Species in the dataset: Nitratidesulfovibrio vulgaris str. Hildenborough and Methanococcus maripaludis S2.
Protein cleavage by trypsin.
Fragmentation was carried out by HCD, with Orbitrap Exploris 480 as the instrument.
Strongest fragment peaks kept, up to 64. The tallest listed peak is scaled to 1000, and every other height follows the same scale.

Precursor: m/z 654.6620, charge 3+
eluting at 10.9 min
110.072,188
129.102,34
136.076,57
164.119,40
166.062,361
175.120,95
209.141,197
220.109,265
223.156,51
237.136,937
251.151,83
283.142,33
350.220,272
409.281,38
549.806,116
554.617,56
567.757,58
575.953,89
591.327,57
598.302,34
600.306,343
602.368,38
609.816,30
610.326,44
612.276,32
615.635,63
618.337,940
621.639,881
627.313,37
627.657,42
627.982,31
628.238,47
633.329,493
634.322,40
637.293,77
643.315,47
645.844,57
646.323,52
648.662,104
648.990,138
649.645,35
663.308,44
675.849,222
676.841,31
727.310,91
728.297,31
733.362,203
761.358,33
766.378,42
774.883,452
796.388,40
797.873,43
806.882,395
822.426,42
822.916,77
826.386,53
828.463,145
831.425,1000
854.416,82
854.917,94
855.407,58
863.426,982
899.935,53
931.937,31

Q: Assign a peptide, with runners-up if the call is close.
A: VHLM[Oxidation]DDHGGRPEVVAASR
How sure: 0.99
Lower-ranked matches: none found

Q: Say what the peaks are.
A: imm H (110.072); y1 (175.120); a2 (209.141); int HL-CO (223.156); b2 (237.136); int HL (251.151); b3 (350.220); y11++ (549.806); b10++ (567.757); y16+++ (575.953); y6 (602.368); y12++ (618.337); y17+++ (621.639); p-CH4SO+++ (633.329); p-H2O+++ (648.662); p-NH3+++ (648.990); b6-CH4SO (663.308); y13++ (675.849); b6 (727.310); y14++ (733.362); y15-CH4SO++ (774.883); y15-H2O++ (797.873); y15++ (806.882); y8 (828.463); y16-CH4SO++ (831.425); y16-H2O++ (854.416); y16-NH3++ (854.917); y16++ (863.426)